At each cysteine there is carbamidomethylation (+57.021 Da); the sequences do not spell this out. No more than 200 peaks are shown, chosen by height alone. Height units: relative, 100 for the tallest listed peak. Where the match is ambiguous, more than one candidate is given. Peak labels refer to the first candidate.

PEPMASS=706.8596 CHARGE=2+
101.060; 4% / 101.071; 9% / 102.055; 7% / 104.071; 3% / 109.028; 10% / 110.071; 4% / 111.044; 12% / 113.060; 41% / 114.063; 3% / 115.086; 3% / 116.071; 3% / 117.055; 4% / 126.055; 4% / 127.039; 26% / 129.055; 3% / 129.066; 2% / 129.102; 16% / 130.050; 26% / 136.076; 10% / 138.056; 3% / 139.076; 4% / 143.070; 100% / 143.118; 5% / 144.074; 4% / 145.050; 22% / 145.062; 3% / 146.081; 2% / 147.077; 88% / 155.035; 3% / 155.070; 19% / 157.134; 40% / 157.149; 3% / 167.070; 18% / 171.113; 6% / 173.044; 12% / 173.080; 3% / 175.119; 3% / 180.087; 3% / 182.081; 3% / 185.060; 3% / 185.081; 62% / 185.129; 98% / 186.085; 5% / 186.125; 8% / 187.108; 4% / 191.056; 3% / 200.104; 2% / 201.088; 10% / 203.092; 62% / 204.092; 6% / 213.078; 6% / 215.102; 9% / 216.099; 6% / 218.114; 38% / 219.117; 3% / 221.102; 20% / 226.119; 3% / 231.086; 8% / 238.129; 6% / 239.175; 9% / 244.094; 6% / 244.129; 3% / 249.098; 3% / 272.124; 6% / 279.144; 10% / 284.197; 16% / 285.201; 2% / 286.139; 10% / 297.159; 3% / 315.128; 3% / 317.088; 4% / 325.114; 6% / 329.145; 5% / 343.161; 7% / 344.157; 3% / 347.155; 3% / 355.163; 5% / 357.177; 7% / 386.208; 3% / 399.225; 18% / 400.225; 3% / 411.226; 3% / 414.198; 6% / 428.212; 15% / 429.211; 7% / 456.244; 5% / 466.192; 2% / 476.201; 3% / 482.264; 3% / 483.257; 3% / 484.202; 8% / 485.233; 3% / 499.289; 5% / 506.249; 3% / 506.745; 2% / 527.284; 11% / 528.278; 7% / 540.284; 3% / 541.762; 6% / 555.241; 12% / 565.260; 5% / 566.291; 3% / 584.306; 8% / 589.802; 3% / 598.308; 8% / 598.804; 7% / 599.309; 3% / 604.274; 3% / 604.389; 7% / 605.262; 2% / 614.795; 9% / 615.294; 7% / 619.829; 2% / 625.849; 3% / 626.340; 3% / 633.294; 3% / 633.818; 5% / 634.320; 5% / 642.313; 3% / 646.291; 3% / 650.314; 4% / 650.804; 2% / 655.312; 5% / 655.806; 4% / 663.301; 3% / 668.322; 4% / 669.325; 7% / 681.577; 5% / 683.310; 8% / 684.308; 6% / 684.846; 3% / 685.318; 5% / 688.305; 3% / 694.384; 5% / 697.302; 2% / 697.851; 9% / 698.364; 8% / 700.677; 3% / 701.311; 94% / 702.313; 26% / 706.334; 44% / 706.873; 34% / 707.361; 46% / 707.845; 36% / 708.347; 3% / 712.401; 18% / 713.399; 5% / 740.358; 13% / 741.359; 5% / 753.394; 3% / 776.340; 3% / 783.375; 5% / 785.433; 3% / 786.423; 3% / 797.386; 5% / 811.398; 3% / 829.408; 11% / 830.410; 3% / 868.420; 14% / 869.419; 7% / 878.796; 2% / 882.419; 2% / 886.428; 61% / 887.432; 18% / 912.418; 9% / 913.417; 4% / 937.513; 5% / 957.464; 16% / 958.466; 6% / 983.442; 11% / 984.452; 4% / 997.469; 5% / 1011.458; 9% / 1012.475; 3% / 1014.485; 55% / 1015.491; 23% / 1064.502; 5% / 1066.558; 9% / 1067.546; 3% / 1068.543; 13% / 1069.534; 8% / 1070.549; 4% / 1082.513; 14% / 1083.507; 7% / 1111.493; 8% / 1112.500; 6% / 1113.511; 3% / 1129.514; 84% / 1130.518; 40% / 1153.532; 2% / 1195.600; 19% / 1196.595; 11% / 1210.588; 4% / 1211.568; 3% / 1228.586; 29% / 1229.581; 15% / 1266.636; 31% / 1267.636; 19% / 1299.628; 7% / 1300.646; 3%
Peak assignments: 147.077 [y1+]; 218.114 [y2+]; 347.155 [y3+]; 476.201 [y4+]; 701.311 [y7+]; 829.408 [y8+]; 886.428 [y9+]; 957.464 [y10+]; 1014.485 [y11+]; 1129.514 [y12+]; 565.260 [y12++]; 1228.586 [y13+]; 614.795 [y13++]; 1299.628 [y14+]; 650.314 [y14++]; 185.129 [b2+]; 284.197 [b3+]; 399.225 [b4+]; 456.244 [b5+]; 527.284 [b6+]; 584.306 [b7+]; 712.401 [b8+]; 937.513 [b11+]; 1066.558 [b12+]; 1195.600 [b13+]; 598.308 [b13++]; 1266.636 [b14+]; 633.818 [b14++]; 129.066 [y1-H2O+]; 130.050 [y1-NH3+]; 200.104 [y2-H2O+]; 201.088 [y2-NH3+]; 329.145 [y3-H2O+]; 811.398 [y8-H2O+]; 868.420 [y9-H2O+]; 997.469 [y11-NH3+]; 1211.568 [y13-NH3+]; 566.291 [b7-H2O+]; 694.384 [b8-H2O+]; 157.134 [a2+]; 499.289 [a6+]; 697.851 [p-H2O++]; 143.118 [internal-AV-CO]; 171.113 [internal-AV]; 186.125 [internal-GK]; 187.108 [internal-VD-CO]; 215.102 [internal-VD]; 226.119 [internal-PGA]; 244.094 [internal-DGA]; 272.124 [internal-VDG]; 286.139 [internal-AVD]; 343.161 [internal-AVDG]; 355.163 [internal-PGAE]; 484.202 [internal-PGAEE]; 555.241 [internal-PGAEEA]; 101.071 [imm(Q)]; 102.055 [imm(E)]; 219.117 [y2+ iso1]; 285.201 [b3+ iso1]; 400.225 [b4+ iso1]; 598.804 [b13++ iso1]; 599.309 [b13++ iso2]; 615.294 [y13++ iso1]; 634.320 [b14++ iso1]; 702.313 [y7+ iso1]; 713.399 [b8+ iso1]; 830.410 [y8+ iso1]; 869.419 [y9-H2O+ iso1]; 887.432 [y9+ iso1]; 958.466 [y10+ iso1]; 1015.491 [y11+ iso1]; 1130.518 [y12+ iso1]; 1196.595 [b13+ iso1]; 1229.581 [y13+ iso1]; 1267.636 [b14+ iso1]
Plausible peptides:
1) LAVDGAGKPGAEEAQ (prob. 99%)
Elemental formula: C59H97N17O23 | Precursor error: +7.3 ppm | Backbone bonds with an ion: 12 of 14 | From protein: Chromogranin-A (CHGA, P10645) | Order not fixed by the main ion series: P9-A11

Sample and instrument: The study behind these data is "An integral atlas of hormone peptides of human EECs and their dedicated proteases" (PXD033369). In terms of species, the sample is from Homo sapiens. Human ileum-derived organoids with doxycycline-inducible NEUROG3 were differentiated into enteroendocrine cells to study prohormone processing. CRISPR-Cas9 knockouts of hormone-processing proteases (PCSK1, PCSK2, PCSK1/PCSK2, CPE, CPB1 and others) were compared with parental and wild-type sibling clones by peptidomics of intracellular lysates and stimulated secretomes, in technical triplicates. Sample details: genotype: wild type. Was there a digestion step? No, the peptides were measured without protease treatment. The measurements were made on Orbitrap Exploris 480.